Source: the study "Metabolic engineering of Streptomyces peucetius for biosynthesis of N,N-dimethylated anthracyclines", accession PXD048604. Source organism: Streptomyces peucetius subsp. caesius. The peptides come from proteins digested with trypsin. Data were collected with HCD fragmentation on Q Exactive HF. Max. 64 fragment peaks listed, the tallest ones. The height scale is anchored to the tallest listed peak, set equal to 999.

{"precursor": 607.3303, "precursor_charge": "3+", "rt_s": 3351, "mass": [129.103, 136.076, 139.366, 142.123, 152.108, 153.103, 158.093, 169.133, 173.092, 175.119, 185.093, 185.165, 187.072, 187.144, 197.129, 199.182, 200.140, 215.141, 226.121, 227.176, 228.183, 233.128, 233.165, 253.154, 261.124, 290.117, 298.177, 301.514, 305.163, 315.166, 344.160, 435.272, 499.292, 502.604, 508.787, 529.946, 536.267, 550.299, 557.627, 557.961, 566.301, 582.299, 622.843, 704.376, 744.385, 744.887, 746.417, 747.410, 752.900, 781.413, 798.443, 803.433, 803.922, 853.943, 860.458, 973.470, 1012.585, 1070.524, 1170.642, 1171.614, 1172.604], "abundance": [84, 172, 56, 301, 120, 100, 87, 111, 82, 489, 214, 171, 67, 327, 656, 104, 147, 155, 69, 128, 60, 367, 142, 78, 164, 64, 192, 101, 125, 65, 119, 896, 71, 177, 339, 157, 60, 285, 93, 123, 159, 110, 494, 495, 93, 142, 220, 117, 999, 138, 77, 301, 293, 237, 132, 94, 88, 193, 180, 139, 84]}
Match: LTTPYIDRNPVDLFR
Match confidence: 99%
PTMs: none
Calculated monoisotopic mass: 1818.9628 Da
Mass error: +3.4 ppm
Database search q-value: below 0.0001
Protein match: FxSxx-COOH system tetratricopeptide repeat protein (fxsT, A0ABY6I2X8)
Taxon: Streptomyces peucetius
Explained peaks: y12++ 752.900, y3 435.272, b2-H2O 197.129, y11++ 704.376, y10++ 622.843, y1 175.119, internal-PY-CO 233.128, y8++ 508.787, a2 187.144, y13++ 803.433, y4 550.299, y14++ 853.943, y6 746.417, b3-H2O 298.177, imm. Y 136.076, internal-PY 261.124, y9++ 566.301, b2 215.141, y12-NH3++ isotope 744.887, b10 1171.614, y7 860.458, y2-NH3 305.163, y12-NH3++ 744.385, y1-NH3 158.093